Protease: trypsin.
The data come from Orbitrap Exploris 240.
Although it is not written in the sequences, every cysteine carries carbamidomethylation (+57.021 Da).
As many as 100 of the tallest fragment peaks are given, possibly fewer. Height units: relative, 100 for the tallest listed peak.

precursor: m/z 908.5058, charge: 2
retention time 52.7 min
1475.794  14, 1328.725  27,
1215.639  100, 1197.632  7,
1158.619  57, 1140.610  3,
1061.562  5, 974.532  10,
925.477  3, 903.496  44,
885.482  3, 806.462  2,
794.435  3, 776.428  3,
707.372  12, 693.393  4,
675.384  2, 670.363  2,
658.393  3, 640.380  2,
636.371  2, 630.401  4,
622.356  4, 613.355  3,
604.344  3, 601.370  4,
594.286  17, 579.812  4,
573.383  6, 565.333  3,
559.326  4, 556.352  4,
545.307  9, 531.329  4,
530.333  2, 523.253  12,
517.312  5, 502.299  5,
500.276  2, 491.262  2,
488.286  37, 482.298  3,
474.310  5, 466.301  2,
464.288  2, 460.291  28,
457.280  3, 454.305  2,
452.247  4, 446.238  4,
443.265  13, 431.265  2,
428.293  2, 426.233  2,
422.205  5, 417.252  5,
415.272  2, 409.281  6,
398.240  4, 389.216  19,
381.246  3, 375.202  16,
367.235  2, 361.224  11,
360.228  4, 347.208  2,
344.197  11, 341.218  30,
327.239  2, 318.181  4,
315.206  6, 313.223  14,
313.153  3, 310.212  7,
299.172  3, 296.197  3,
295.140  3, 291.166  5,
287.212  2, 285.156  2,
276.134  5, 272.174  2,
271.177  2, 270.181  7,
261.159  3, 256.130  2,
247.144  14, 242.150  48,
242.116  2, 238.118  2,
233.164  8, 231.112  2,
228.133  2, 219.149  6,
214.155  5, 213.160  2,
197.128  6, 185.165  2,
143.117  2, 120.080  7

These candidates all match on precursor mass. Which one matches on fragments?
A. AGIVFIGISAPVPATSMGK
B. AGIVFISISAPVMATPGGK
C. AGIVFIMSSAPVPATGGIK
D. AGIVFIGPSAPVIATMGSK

D = AGIVFIGPSAPVIATMGSK. Totals of matched b and y ions: 13 for A, 8 for B, 7 for C and 19 for D.

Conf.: 99%
Peak assignments: F immonium at 120.080, internal IV-CO at 185.165, internal PV at 197.128, internal IV at 213.160, a3 at 214.155, internal VF-CO at 219.149, internal FI-CO at 233.164, internal PSA-H2O at 238.118, b3 at 242.150, internal VF at 247.144, internal PSA at 256.130, internal FI at 261.159, internal GIV at 270.181, y3 at 291.166, internal PVI at 310.212, internal GPSA at 313.153, a4 at 313.223, internal FIG at 318.181, b4 at 341.218, internal IVF at 360.228, internal APVI at 381.246, internal GIVF at 417.252, y4 at 422.205, y9^2+ at 452.247, a5 at 460.291, internal PVIAT at 482.298, b5 at 488.286, y5 at 523.253, internal PSAPVI at 565.333, y12^2+ at 579.812, y6 at 594.286, b6 at 601.370, a7 at 630.401, b7-H2O at 640.380, b7 at 658.393, y7 at 707.372, y9-H2O at 885.482, y9 at 903.496, y10 at 974.532, y11 at 1061.562, y12-H2O at 1140.610, y12 at 1158.619, y13-H2O at 1197.632, y13 at 1215.639, y14 at 1328.725, y15 at 1475.794